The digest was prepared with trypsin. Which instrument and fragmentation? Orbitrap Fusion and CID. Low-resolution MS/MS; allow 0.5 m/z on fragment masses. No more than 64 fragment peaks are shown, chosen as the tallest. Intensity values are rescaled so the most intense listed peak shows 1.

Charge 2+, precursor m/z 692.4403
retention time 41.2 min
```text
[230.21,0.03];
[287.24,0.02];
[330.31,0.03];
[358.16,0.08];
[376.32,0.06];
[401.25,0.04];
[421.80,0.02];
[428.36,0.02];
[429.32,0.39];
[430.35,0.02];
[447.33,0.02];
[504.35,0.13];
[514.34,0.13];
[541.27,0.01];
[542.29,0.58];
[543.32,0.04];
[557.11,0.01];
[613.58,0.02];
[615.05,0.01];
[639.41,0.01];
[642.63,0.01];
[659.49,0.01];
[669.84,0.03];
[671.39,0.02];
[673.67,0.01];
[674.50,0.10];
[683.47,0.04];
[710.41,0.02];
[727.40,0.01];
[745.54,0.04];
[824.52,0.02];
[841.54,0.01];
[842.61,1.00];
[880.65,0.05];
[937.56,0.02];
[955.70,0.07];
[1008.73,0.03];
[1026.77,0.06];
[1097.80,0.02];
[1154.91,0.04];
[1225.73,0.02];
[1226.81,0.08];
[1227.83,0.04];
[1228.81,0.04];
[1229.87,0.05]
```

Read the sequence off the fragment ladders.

Precursor at m/z 692.4403 and 2+, hence neutral mass 1382.866 Da.

y ions in order from the C-terminus, measured from water plus a proton (19.018):
y1 376.32: +357.30 = K(+229.16)
y2 447.33: +71.01 = A
y3 504.35: +57.02 = G
y(n) 674.50: +170.15 = tentatively A + V, or G + L/I, order unknown
y(n) 745.54: +71.04 = A
y(n) 842.61: +97.07 = P
y(n) 955.70: +113.09 = L/I
y(n) 1026.77: +71.07 = A
Subtracting the last y ion from MH+: 357.10 = tentatively Q, or A + G, after taking off the terminal +229.16, order unknown

b ladder (N-terminus first), start = proton (1.007):
b1 287.24: +286.23 = G with the terminal +229.16
b2 358.16: +70.92 = A
b3 429.32: +71.16 = A
b4 542.29: +112.97 = L/I
b6 710.41: +168.12 = tentatively A + P, order unknown
b(n) 880.65: +170.24 = tentatively A + V, or G + L/I, order unknown
How far from the last b ion to MH+ minus water? 485.21 = tentatively K(+229.16) + Q, order unknown

That gives (+229.16)-GAALPA<gap 170.24>GAK(+229.16); these steps do not settle the rest. L stands for leucine or isoleucine, which have the same mass.

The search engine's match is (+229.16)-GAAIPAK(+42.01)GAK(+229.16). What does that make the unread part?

170.24: K(+42.01), 170.106 by calculation
Peptide mass: 1382.865 Da (calculated).

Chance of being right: 0.99
Peak annotations:
* 287.24 = b1
* 330.31 = a2
* 358.16 = b2
* 376.32 = y1
* 401.25 = a3
* 421.80 = y6 2+
* 429.32 = b3
* 447.33 = y2
* 504.35 = y3
* 542.29 = b4
* 543.32 = b4 13C
* 674.50 = y4
* 683.47 = prec-H2O 2+
* 710.41 = b6
* 745.54 = y5
* 842.61 = y6
* 880.65 = b7
* 955.70 = y7
* 1026.77 = y8